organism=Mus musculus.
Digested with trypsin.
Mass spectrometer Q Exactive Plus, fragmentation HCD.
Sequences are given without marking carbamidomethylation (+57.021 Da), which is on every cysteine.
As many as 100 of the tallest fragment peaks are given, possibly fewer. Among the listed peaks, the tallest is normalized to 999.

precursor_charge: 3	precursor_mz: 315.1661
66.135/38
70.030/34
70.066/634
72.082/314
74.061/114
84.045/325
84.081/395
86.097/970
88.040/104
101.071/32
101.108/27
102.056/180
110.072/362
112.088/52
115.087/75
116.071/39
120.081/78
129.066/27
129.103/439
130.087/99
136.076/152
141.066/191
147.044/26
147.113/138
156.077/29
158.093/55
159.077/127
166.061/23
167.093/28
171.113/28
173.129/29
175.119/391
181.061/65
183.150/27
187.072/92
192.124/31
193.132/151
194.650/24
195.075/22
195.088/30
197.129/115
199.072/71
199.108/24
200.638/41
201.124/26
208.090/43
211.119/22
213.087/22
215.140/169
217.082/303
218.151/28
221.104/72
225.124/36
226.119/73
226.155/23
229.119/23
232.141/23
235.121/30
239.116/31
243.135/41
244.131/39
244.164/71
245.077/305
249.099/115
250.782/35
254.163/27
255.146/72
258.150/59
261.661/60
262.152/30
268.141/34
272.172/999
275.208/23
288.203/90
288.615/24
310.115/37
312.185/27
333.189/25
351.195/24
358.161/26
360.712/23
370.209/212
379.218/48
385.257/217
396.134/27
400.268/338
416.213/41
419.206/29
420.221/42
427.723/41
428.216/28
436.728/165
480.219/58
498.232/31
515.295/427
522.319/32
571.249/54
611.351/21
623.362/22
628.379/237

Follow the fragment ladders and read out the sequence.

The precursor, m/z 315.1661 with charge state 3+, has neutral mass 942.476 Da.

From the C-terminus, the y series, with water plus one proton (19.018) as its origin:
y1 175.119: +156.101 = R
y2 272.172: +97.053 = P
y3 400.268: +128.096 = K
y4 515.295: +115.027 = D
y5 628.379: +113.084 = L/I
The whole peptide (MH+) lies 315.10 above the last y ion, matching a gap that fits E + W (order open)

These singly charged ions give only part of the sequence: [315.10 Da]LDKPR. L stands for leucine or isoleucine, which have the same mass.

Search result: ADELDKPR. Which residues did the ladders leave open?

The gap of 315.10 is ADE, calculated 315.107.
The peptide's calculated mass is 942.477 Da.

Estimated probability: 99%
Peaks accounted for:
175.12,y_1 +R
272.17,y_2 +P
400.27,y_3 +K
200.64,y_3²⁺
515.30,y_4 +D
258.15,y_4²⁺
628.38,y_5 +L
379.22,y_6²⁺ +E
436.73,y_7²⁺ +D
187.07,b_2 +AD
158.09,y_1-NH3
254.16,y_2-H2O
255.15,y_2-NH3
192.12,y_3-NH3²⁺
611.35,y_5-NH3
370.21,y_6-H2O²⁺
427.72,y_7-H2O²⁺
428.22,y_7-NH3²⁺
159.08,a_2
201.12,internal-LD-CO
215.14,internal-EL-CO
217.08,internal-DE-CO
225.12,internal-EL-H2O
226.16,internal-KP
229.12,internal-LD
243.14,internal-EL
244.13,internal-DK
245.08,internal-DE
358.16,internal-DEL
70.07,Imm-P
84.05,Imm-E-H2O
84.08,Imm-K-NH3
86.10,Imm-L/I
88.04,Imm-D
101.11,Imm-K
102.06,Imm-E
112.09,Imm-R-NH3